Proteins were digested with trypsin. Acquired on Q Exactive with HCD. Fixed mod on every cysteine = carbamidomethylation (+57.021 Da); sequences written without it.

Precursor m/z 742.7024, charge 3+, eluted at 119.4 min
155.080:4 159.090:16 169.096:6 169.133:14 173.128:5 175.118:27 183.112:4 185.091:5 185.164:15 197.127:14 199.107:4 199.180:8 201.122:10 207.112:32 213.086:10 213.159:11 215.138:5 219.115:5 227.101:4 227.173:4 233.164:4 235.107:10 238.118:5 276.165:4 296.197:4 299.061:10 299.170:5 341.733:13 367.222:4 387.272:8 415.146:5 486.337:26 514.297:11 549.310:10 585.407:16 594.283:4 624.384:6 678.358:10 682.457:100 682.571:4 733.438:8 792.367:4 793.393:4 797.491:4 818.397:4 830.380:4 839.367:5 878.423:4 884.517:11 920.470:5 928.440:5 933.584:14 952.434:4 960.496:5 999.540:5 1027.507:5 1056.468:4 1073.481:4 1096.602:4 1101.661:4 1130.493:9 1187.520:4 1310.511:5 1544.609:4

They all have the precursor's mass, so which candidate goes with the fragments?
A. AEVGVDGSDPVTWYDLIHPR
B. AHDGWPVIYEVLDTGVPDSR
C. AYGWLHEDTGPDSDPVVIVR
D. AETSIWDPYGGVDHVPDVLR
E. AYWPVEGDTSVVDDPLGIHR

Option C. Matched ions (b and y): 1 for A, 1 for B, 15 for C, 2 for D and 2 for E.

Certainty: 0.99
Ion assignments: y6 at 682.46, a2 at 207.11, y1 at 175.12, y4 at 486.34, y5 at 585.41, imm. W at 159.09, int(VI-CO) at 185.16, int(PV-CO) at 169.13, int(PV) at 197.13, y6 2+ at 341.73, int(VI) at 213.16, y8 at 884.52, b2 at 235.11, int(PD) at 213.09, b10 at 1130.49, y3 at 387.27, int(PD-CO) at 185.09, y9 at 999.54, int(PDSD) at 415.15, b7-H2O at 839.37, int(GP) at 155.08, b14 at 1544.61, y7 at 797.49, y10 at 1096.60, int(PVV) at 296.20, y15 2+ at 818.40, b9 at 1073.48